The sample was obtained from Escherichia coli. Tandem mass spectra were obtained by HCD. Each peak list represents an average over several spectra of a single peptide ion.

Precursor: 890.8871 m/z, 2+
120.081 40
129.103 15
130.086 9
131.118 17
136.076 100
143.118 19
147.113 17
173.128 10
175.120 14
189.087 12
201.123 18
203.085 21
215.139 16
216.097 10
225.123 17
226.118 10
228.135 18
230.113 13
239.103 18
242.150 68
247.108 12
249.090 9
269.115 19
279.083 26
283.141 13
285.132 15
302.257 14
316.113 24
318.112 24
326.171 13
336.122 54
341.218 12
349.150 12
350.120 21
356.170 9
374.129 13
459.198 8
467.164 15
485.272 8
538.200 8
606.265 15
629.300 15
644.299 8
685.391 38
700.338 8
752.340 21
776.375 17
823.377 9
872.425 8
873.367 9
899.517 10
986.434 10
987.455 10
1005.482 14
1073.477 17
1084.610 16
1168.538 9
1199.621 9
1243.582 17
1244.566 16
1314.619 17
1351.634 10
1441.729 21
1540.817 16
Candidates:
1) STM(ox)MAGLSYAHFTQYG (confidence 0.98)
Molecular formula: C78H113N19O25S2
Theoretical neutral mass: 1779.7596 Da
Explained intensity: 45%
Protein: MltA-interacting protein (mipA, P0A908)
Protein's organism: Escherichia coli
Residues whose order the peaks leave open: S1-T2, G6-L7, H11-Q14, Y15-G16
Peaks accounted for:
  239.103 y2
  752.340 y6
  823.377 y7
  986.434 y8
  1073.477 y9
  1243.582 y11
  1314.619 y12
  189.087 b2
  336.122 b3
  467.164 b4
  538.200 b5
  349.150 y3-H2O
  1168.538 y10-H2O
  318.112 b3-H2O
  644.299 b7-CH4SO
  242.150 internal AGL
  350.120 internal M(ox)MA
  356.170 internal AHF
  459.198 internal SYAH
  120.081 imm F
  136.076 imm Y
  1244.566 y11 13C